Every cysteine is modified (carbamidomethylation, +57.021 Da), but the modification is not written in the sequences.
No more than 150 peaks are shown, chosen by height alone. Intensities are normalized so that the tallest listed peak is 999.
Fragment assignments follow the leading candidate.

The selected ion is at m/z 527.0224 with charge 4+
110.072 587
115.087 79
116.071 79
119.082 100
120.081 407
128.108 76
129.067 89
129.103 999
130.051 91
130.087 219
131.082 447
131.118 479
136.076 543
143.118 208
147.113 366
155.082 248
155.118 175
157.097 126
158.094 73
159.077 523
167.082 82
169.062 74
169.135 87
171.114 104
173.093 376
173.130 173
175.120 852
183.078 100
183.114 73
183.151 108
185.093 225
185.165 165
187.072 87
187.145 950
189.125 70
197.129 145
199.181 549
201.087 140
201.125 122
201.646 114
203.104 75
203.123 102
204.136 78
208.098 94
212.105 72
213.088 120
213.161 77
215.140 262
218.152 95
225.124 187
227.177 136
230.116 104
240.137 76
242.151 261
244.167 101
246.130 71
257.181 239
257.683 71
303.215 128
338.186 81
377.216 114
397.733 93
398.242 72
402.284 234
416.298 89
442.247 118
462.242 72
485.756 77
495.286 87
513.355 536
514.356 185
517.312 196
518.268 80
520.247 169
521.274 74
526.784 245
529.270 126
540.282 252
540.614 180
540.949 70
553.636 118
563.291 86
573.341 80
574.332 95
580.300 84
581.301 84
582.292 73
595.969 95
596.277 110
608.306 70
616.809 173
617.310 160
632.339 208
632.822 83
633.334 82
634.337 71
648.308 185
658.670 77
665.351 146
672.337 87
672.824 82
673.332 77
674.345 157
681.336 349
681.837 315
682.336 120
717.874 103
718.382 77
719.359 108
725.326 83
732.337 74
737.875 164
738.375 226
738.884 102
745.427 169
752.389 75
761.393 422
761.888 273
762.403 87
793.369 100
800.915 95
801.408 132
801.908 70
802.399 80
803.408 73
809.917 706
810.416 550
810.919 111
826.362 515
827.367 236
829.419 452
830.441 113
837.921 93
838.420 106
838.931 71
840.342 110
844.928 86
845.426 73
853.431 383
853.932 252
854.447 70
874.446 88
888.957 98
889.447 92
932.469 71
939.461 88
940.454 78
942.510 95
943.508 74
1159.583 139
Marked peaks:
175.120	y1 +R
303.215	y2 +K
402.284	y3 +V
201.646	y3^2+
517.312	y4 +D
632.339	y5 +D
745.427	y6 +L
717.874	y11^2+
761.393	y12^2+ +S
809.917	y13^2+ +P
540.282	y13^3+
853.431	y14^2+ +S
888.957	y15^2+ +A
932.469	y16^2+ +S
242.151	b2 +LQ
158.094	y1-NH3
1159.583	y9-H2O
752.389	y12-H2O^2+
800.915	y13-H2O^2+
801.408	y13-NH3^2+
844.928	y14-NH3^2+
225.124	b2-NH3
442.247	internal PSTR
540.614	y13^3+ isotope
540.949	y13^3+ 2nd isotope
718.382	y11^2+ isotope
761.888	y12^2+ isotope
801.908	y13-NH3^2+ isotope
810.416	y13^2+ isotope
810.919	y13^2+ 2nd isotope
845.426	y14-NH3^2+ isotope
853.932	y14^2+ isotope
Sequence: LQSASPSTRW[+15.9949]TELDDVKR, likely, 65%

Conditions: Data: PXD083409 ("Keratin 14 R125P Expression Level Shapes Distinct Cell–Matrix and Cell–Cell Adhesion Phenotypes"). Sample from Homo sapiens. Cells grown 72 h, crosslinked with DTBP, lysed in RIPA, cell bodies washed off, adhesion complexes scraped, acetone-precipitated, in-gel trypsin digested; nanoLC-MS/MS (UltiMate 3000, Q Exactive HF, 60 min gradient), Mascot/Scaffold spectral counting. The sample: material: integrin adhesion complexes from keratinocytes; time: 72 h culture; extract: DTBP-crosslinked integrin adhesion complex isolation, in-gel trypsin digestion. Protein cleavage by trypsin. Instrument for these spectra: Q Exactive HF.